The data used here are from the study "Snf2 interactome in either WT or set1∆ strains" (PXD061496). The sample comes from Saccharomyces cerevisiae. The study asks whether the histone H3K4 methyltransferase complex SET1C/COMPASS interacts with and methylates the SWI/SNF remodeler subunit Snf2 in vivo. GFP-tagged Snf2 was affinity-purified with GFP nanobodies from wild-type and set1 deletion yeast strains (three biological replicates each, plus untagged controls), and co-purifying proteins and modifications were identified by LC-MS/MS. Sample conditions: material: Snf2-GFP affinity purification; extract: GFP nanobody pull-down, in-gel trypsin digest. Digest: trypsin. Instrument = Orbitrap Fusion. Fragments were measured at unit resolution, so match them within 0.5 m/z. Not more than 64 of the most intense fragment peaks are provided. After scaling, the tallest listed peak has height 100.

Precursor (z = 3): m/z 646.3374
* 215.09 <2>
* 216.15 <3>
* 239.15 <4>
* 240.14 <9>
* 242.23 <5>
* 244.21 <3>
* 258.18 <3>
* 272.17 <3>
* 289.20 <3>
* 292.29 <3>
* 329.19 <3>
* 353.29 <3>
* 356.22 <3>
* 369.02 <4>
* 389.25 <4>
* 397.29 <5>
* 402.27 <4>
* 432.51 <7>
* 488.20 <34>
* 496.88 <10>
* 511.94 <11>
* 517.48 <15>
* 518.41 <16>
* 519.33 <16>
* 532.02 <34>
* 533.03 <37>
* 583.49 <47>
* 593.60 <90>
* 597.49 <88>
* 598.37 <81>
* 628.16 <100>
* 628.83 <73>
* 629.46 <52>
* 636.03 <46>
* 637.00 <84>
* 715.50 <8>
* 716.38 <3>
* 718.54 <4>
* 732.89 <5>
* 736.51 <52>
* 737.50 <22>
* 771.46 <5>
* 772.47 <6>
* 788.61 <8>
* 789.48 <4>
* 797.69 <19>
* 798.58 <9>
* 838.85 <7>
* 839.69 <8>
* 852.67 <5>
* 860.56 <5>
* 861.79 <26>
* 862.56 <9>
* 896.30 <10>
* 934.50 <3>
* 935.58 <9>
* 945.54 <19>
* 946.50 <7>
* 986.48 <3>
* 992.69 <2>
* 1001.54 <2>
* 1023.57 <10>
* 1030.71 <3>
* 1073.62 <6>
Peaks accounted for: none made
Peptide call: unassigned